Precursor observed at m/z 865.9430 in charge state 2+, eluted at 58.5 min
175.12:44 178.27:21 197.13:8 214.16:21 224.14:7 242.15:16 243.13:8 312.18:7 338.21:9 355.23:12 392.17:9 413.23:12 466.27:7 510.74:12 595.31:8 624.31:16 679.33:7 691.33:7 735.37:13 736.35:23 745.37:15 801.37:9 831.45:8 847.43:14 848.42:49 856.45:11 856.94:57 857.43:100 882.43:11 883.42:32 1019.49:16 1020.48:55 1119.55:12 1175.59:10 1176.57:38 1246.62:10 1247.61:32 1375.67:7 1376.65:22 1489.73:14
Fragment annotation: 175.12 [y1 +R]; 312.18 [y2 +H]; 413.23 [y3 +T]; 679.33 [y5 +HQ[+0.9840]]; 736.35 [y6 +G]; 883.42 [y7 +F]; 1020.48 [y8 +H]; 510.74 [y8²⁺]; 1119.55 [y9 +V]; 1176.57 [y10 +G]; 1247.61 [y11 +A]; 624.31 [y11²⁺]; 1376.65 [y12 +E]; 1489.73 [y13 +L]; 745.37 [y13²⁺]; 242.15 [b2 +QL]; 355.23 [b3 +L]; 595.31 [b11²⁺]; 224.14 [b2-H2O]; 338.21 [b3-NH3]; 466.27 [b4-H2O]; 831.45 [b8-NH3]; 214.16 [a2]; 856.94 [precursor-H2O²⁺]; 857.43 [precursor-NH3²⁺]; 243.13 [internal-LE]
Candidate: QLLEAGVHFGHQ[+0.9840]THR, 95%
Chemical formula: C76H115N25O22
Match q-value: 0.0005
Precursor neutral mass: 1729.871 Da
Order not shown by the fragments: Q1-L2

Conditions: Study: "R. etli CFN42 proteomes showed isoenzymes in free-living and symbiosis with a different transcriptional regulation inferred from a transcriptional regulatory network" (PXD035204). The biological source of the sample is Rhizobium etli CFN 42. Protein cleavage by trypsin. Instrument: LTQ; fragmentation: HCD.